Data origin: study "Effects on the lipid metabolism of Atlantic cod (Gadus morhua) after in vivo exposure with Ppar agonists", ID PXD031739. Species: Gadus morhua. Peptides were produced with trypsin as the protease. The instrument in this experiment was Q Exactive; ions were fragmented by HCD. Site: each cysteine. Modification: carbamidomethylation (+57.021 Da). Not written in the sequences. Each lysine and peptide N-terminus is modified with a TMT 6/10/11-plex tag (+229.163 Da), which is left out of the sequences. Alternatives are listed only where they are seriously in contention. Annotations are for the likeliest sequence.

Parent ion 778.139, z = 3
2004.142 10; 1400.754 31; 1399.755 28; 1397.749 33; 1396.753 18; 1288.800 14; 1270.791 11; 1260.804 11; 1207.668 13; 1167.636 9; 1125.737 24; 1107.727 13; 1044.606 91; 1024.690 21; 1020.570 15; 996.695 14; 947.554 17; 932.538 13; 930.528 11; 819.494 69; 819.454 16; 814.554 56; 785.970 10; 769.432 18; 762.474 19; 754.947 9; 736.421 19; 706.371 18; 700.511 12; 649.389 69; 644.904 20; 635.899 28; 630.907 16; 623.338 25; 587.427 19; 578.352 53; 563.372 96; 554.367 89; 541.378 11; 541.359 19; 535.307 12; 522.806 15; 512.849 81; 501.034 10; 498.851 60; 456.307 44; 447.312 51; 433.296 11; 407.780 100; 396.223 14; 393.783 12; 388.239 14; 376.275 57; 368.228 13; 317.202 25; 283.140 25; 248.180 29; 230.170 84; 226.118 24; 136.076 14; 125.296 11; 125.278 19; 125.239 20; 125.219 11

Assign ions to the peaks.
136.076 = imm Y; 226.118 = internal PQ; 230.170 = intact tag; 283.140 = internal PQG; 376.275 = y1; 396.223 = internal PQGL; 407.780 = b3²⁺; 447.312 = y2; 456.307 = b4²⁺; 512.849 = b5²⁺; 522.806 = y8²⁺; 554.367 = b6-H2O²⁺; 563.372 = b6²⁺; 578.352 = y3; 587.427 = b1; 635.899 = b7-H2O²⁺; 644.904 = b7²⁺; 649.389 = y4; 700.511 = b2; 762.474 = y5; 785.970 = b10²⁺; 814.554 = b3; 819.494 = y6; 930.528 = y7-NH3; 947.554 = y7; 996.695 = a5; 1024.690 = b5; 1044.606 = y8; 1107.727 = b6-H2O; 1125.737 = b6; 1207.668 = y9; 1260.804 = a7; 1270.791 = b7-H2O; 1288.800 = b7

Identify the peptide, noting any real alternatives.
KLNPITYPQGLAMAK [very high]

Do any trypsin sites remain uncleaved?
1 left uncut: after K1.

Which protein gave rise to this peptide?
small monomeric GTPase (RAC1, A0A8C4YZ58), residues 133 to 147.

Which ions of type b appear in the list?
b1, b2, b3, b4, b5, b6, b7 and b10.

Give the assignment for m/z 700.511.
The peak at m/z 700.511 is assigned to b2, which represents the first 2 residues (KL), charge 1+.